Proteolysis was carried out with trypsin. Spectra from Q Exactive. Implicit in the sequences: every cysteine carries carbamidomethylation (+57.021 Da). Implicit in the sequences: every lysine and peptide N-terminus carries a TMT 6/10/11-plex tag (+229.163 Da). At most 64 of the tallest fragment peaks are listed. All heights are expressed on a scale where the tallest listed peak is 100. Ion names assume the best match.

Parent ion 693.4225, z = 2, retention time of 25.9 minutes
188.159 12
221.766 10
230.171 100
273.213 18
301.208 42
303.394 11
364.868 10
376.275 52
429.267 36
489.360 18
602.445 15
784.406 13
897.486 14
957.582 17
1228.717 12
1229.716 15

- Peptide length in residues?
  8 residues long.

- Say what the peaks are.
  y1+ 376.275 | y2+ 489.360 | y3+ 602.445 | y6+ 957.582 | b1+ 301.208 | b2+ 429.267 | b5+ 784.406 | b6+ 897.486 | a1+ 273.213 | tag ion 230.171

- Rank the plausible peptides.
  AQPEEILK
Chance of being right: 0.99

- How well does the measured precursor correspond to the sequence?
  Taking 693.4239 as the calculated m/z, the error equals -2.0 ppm.

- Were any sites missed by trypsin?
  Missed sites: 0.